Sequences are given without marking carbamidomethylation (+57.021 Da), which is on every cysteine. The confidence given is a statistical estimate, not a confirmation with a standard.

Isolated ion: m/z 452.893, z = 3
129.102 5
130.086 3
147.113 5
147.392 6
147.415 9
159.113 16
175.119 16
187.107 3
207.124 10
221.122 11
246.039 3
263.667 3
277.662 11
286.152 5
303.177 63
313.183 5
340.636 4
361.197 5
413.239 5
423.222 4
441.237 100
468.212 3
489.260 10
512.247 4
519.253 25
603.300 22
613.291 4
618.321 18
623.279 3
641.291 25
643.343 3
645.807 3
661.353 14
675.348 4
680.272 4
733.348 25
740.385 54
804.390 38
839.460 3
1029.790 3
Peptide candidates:
1. ERPEELNQWR, almost certain
Mods: none | Molecular formula: C58H89N19O19 | Cleavages seen: 7 of 9 | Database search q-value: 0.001 | Protein's organism: Trichoplusia ni | Neutral mass: 1355.657 Da | Order not shown by the fragments: E1-R2, P3-E4
Peak assignments: [(175.119, "y1"), (286.152, "b2"), (361.197, "y2"), (423.222, "y6(2+)"), (489.260, "y3"), (512.247, "b4"), (603.300, "y4"), (623.279, "b5-H2O"), (641.291, "b5")]

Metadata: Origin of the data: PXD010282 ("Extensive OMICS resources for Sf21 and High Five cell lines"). Species listed for the study: Spodoptera frugiperda and Trichoplusia ni. Experimental condition: strain: High Five; material: cells; extract: tryptic peptides, high pH reversed-phase prefractionated; method: MaxQuant Andromeda peak list, HCD FTMS. Protease for the digest: trypsin. Multiply charged fragments may be listed at their singly charged m/z, since the data were charge-deconvoluted.